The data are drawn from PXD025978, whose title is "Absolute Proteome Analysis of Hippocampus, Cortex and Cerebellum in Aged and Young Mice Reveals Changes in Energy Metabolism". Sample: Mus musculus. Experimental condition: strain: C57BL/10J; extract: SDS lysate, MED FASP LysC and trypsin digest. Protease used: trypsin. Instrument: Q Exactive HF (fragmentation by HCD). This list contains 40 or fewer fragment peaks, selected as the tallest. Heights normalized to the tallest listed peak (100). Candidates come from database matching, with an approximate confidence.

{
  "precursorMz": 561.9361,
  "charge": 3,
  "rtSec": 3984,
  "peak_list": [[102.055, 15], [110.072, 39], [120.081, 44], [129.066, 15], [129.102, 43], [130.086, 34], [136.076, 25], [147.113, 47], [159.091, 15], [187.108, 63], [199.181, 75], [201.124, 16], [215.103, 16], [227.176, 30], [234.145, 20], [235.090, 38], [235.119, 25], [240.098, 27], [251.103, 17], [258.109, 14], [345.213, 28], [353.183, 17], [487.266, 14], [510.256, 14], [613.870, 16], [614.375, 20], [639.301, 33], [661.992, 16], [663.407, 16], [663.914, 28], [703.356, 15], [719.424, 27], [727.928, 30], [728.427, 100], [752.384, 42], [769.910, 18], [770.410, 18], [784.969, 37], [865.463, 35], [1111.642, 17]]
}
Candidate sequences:
1. DVVNMLM[+15.9949]YHDRFK | 0.35
2. DVVNM[+15.9949]LMYHDRFK | 0.10
The doubt is over which residue is modified.
Neutral mass: 1682.786 Da
Explained peaks for the first candidate: 110.072 -> imm. H, 120.081 -> imm. F, 129.102 -> y1-H2O+, 130.086 -> y1-NH3+, 136.076 -> imm. Y, 147.113 -> y1+, 187.108 -> a2+, 215.103 -> b2+